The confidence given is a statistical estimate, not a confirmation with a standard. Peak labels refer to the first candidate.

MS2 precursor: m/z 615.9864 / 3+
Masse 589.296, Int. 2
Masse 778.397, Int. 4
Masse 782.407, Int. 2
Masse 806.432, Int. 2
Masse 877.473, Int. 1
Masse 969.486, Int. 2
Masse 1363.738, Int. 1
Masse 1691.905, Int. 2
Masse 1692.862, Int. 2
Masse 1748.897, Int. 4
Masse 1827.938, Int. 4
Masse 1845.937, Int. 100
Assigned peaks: 778.397 -> y8, 877.473 -> y9 +V, 589.296 -> y11 2+ +HY, 782.407 -> y15 2+, 1748.897 -> y17 +GQ, 806.432 -> b8, 969.486 -> b9 +Y, 1845.937 -> p
Candidate sequences: {"PGQTVSVHYVGTLTDGSK": "highly likely"}
Mods: none; Molecular formula: C80H128N22O28; Calculated mass: 1844.9268 Da; Backbone bonds with an ion: 6 of 17; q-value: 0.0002; Protein: peptidylprolyl isomerase (AM587_10003636, W2JKM9); Species: Phytophthora nicotianae; Measured neutral mass: 1844.937 Da

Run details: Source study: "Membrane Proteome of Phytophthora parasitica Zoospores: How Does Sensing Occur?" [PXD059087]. The sample derives from Phytophthora nicotianae. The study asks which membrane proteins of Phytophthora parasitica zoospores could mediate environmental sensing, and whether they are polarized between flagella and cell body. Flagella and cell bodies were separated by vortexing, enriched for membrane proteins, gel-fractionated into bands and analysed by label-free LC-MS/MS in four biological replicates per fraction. Recorded for this sample: material: zoospore flagella membrane fraction; time: zoospore stage; medium: V8 liquid medium, then 2% water agar for 7 days, zoospores released in water; extract: membrane-enriched (Mem-PER), SDS-PAGE gel band in-gel tryptic digest. The protein sample was treated with trypsin for digestion. Measurements were performed with timsTOF Pro as the instrument.